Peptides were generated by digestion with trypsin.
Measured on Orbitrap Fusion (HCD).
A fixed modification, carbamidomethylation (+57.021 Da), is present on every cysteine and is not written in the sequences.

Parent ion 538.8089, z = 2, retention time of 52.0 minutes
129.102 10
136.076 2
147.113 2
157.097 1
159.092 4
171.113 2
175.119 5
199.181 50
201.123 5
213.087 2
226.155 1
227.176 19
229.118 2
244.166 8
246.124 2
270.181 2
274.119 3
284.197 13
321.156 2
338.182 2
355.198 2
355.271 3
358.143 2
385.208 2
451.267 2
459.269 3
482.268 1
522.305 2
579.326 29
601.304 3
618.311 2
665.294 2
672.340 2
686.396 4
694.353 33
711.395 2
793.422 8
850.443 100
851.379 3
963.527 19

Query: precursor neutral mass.
In daltons, 1075.603, from (m/z − 1.00728) × 2.

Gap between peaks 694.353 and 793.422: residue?
The separation is 99.069, consistent with valine (V) at residue mass 99.068.

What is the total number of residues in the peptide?
Residue count: 10.

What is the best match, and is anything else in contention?
1. ILGVDGALYR (confidence 99%)

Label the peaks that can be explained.
850.443	y8
199.181	a2
694.353	y6
579.326	y5
963.527	y9
227.176	b2
284.197	b3
129.102	GV-CO internal
793.422	y7
175.119	y1
171.113	LG internal
451.267	y3
338.182	y2
522.305	y4
321.156	y2-NH3
136.076	imm. Y
270.181	LGV internal
385.208	LGVD internal
482.268	y9++
157.097	GV internal

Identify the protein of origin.
3-isopropylmalate dehydratase large subunit (leuC2, A0AA86APN7, Sulfurospirillum multivorans), residues 184 to 193.